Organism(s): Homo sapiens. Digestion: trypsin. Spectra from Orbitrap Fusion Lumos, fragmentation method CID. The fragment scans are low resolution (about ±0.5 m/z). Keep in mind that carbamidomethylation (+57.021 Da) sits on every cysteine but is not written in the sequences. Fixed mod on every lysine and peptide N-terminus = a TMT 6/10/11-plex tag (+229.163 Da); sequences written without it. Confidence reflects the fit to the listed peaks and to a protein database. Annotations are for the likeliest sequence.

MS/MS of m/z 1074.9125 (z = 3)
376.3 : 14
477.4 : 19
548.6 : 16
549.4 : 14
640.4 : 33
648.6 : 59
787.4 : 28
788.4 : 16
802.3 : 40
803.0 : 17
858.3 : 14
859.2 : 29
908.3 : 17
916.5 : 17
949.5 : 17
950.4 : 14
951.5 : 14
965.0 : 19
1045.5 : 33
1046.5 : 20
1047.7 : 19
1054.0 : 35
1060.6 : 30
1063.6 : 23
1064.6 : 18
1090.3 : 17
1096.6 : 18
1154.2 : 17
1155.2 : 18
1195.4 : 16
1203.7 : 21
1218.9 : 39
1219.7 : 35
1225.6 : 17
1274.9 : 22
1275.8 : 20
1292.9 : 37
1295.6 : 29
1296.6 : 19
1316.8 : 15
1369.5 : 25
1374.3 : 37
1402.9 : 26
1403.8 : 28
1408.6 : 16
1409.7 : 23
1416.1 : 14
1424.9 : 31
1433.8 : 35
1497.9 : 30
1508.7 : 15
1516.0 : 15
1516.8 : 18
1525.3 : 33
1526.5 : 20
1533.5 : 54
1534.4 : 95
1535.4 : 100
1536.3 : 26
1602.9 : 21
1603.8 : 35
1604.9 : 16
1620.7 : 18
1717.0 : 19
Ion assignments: y1 376.3 | y2 477.4 | y3 640.4 | y4 787.4 | y4 13C 788.4 | y9(2+) or b12-H2O(2+) 802.3 | y11(2+) 908.3 | y5 916.5 | b6 949.5 | y12(2+) 965.0 | y6 1045.5 | y6 13C 1046.5 | b7 1096.6 | b16(2+) 1154.2 | b17(2+) 1218.9 | y17(2+) 1274.9 | b9 1295.6 | b9 13C 1296.6 | y7 1402.9 | y7 13C 1403.8 | b10 1408.6 | y8-H2O 1497.9 | y9 1602.9 | b12 1620.7
Peptide: EQSTCNFQAIVISLKEEFYTK, 99%
Elemental formula: C137[13C]12H235N30[15N]3O43S | Mass error: -2.9 ppm | Bond coverage: 13 of 20 | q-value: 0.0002 | Order not shown by the fragments: E1-T4, C5-N6, Q8-A9, V11-I12, S13-L14